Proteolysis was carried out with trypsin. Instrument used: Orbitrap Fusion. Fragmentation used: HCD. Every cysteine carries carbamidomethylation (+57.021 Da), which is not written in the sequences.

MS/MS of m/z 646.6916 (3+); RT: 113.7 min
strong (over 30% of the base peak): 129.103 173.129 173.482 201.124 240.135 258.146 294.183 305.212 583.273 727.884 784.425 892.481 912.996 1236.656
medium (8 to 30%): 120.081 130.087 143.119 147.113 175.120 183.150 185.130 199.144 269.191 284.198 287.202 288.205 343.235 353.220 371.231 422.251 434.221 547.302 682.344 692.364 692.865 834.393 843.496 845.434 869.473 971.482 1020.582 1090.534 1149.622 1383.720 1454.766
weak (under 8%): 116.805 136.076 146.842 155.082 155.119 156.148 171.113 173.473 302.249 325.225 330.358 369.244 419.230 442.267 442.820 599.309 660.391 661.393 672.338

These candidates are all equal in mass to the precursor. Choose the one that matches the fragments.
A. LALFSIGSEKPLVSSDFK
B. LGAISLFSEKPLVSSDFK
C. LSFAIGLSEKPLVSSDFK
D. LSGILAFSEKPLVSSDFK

D, namely LSGILAFSEKPLVSSDFK. Matched b and y ions per candidate: 10 for A, 13 for B, 12 for C and 18 for D.

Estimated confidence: 0.99
Assigned peaks: 147.113 y1 | 294.183 y2 | 583.273 y5 | 682.344 y6 | 892.481 y8 | 1020.582 y9 | 1149.622 y10 | 1236.656 y11 | 1383.720 y12 | 692.364 y12++ | 1454.766 y13 | 727.884 y13++ | 784.425 y14++ | 869.473 y16++ | 912.996 y17++ | 201.124 b2 | 258.146 b3 | 371.231 b4 | 129.103 y1-H2O | 130.087 y1-NH3 | 240.135 b3-H2O | 353.220 b4-H2O | 173.129 a2 | 343.235 a4 | 143.119 int(GI-CO) | 171.113 int(GI) | 185.130 int(LA) | 284.198 int(GIL) | 419.230 int(LAFS) | 599.309 int(PLVSSD) | 120.081 F immonium | 692.865 y12++ isotope